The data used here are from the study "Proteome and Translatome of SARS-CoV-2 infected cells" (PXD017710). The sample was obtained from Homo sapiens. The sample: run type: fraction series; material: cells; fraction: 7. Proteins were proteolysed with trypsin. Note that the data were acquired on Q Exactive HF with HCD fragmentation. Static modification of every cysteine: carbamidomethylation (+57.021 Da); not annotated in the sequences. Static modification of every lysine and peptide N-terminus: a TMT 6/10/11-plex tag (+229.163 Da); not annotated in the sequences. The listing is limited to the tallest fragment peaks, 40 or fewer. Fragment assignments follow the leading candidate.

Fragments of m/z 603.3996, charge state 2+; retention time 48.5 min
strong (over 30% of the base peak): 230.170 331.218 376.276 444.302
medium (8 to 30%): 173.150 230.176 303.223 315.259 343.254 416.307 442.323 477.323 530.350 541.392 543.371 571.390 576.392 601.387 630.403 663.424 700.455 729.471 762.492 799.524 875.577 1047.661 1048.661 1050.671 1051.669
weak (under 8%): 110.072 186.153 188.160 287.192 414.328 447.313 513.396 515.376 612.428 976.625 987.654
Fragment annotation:
ion	m/z
y1	376.276
y2	477.323
y3	576.392
y4	663.424
y5	762.492
y6	875.577
b1	331.218
b2	444.302
b3	543.371
b4	630.403
b5	729.471
a1	303.223
a2	416.307
a3	515.376
intact tag	230.170
Suggested sequence: TLVSVTK
Probability: 99%
Modifications: only the fixed ones
Chemical formula: C49[13C]8H102N10[15N]2O15
Share of listed intensity explained: 61%
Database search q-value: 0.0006
Order taken from the database: none